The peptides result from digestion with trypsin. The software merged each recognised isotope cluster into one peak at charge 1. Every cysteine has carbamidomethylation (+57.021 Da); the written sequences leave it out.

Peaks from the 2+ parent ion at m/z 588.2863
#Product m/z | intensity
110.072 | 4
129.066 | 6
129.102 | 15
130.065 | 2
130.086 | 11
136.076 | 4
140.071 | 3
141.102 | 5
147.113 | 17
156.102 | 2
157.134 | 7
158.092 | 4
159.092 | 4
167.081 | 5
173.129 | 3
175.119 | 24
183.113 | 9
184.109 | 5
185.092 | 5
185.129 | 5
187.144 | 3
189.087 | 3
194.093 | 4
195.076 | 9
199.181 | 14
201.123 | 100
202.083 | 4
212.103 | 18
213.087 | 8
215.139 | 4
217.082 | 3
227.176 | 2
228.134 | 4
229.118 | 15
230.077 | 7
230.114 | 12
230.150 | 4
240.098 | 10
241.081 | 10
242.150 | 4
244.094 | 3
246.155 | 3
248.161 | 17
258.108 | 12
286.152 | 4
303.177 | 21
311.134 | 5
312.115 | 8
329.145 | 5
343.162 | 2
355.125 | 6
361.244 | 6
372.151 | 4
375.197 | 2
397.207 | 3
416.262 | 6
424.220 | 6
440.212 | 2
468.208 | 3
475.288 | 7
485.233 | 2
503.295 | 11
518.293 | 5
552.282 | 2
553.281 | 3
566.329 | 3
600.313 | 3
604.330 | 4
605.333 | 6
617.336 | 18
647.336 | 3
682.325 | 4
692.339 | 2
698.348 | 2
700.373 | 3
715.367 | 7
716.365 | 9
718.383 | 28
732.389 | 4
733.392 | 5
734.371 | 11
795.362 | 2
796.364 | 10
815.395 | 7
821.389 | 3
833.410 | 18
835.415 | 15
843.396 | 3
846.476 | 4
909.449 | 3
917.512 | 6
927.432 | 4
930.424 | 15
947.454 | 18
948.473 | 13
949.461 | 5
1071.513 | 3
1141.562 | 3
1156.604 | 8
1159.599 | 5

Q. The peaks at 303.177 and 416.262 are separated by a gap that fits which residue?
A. The two peaks differ by 113.085; this matches leucine or isoleucine (L/I), residue mass 113.084.

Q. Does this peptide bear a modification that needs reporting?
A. No modifications to list.

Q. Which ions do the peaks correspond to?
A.
  175.119 y1
  246.155 y2
  303.177 y3
  416.262 y4
  503.295 y5
  617.336 y6
  718.383 y7
  833.410 y8
  947.454 y9
  229.118 b2
  343.162 b3
  930.424 b9
  158.092 y1-NH3
  286.152 y3-NH3
  600.313 y6-NH3
  700.373 y7-H2O
  815.395 y8-H2O
  201.123 a2
  242.150 int(IGA)

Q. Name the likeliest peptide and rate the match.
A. DLNDTNSIGAR
ID confidence: 0.99
Not ruled out: none close

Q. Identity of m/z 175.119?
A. Assignment for m/z 175.119: y1, i.e. the last residue (R), charge 1+.